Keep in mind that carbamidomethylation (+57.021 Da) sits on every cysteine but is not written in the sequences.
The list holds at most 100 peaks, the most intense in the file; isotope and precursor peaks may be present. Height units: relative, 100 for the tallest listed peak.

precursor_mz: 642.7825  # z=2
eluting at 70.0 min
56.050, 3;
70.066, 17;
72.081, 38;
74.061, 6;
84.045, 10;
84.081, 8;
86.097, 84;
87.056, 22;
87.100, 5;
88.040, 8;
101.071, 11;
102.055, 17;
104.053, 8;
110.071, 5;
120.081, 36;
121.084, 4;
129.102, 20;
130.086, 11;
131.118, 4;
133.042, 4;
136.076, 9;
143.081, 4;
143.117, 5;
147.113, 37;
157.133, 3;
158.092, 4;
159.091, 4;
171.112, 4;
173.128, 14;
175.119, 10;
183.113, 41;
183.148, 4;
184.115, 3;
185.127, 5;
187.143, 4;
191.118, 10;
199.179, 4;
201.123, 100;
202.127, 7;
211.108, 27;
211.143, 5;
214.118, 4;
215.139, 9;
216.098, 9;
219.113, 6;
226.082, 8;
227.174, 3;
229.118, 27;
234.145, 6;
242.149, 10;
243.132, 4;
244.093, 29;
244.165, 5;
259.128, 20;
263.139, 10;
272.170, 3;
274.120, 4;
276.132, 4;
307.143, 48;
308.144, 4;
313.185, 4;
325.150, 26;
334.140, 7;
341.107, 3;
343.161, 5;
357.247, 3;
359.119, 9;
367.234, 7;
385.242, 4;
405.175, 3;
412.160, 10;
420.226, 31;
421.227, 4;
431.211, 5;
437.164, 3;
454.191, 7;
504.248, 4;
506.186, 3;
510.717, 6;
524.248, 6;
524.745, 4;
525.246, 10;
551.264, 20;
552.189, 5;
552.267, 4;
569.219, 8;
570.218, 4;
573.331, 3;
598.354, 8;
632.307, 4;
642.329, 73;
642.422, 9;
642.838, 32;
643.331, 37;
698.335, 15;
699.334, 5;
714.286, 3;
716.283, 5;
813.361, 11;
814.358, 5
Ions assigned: 72.081 immonium V, 84.045 immonium E-H2O, 84.081 immonium K-NH3, 86.097 immonium L/I, 87.056 immonium N, 87.100 immonium L/I iso1, 88.040 immonium D, 102.055 a(1), 104.053 immonium M, 120.081 immonium F, 121.084 immonium F iso1, 129.102 y(1)-H2O, 130.086 y(1)-NH3, 133.042 immonium C(cam), 147.113 y(1), 201.123 a(2), 202.127 a(2) iso1, 211.108 b(2)-H2O, 214.118 internal-VN, 216.098 internal-NE-CO, 226.082 internal-NE-H2O, 229.118 b(2), 244.093 internal-NE, 274.120 internal-LC, 307.143 y(2), 308.144 y(2) iso1, 325.150 b(3)-H2O, 341.107 internal-NED-H2O, 343.161 b(3), 359.119 internal-NED, 420.226 y(3), 421.227 y(3) iso1, 454.191 b(4)-H2O, 506.186 internal-NEDF, 551.264 y(4), 552.267 y(4) iso1, 569.219 b(5)-H2O, 570.218 b(5)-H2O iso1, 698.335 y(5), 699.334 y(5) iso1, 716.283 b(6)-H2O, 813.361 y(6), 814.358 y(6) iso1
Matches:
1. EVNEDFMLCK 99%
Theoretical neutral mass: 1283.5526 Da
Precursor error: -1.7 ppm
Intensity explained: 59%
Cleavages seen: 8 of 9
Protein's organism: Cryptococcus neoformans
Precursor neutral mass: 1283.550 Da
Residues the ladder does not order: E1-V2

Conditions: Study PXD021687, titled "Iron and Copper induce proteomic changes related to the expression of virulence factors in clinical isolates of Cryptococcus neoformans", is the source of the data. Organism: Cryptococcus neoformans VNI. The study asks how combined iron and copper exposure changes the cytoplasmic proteome of two clinical isolates of Cryptococcus neoformans var. grubii VNI with high and low pathogenicity. Each isolate was grown in minimal medium with or without 50 µM iron plus 500 µM copper, in four biological replicates, and the conditions were compared by label-free quantitative proteomics. The protein sample was treated with trypsin for digestion. Acquired on Q Exactive HF.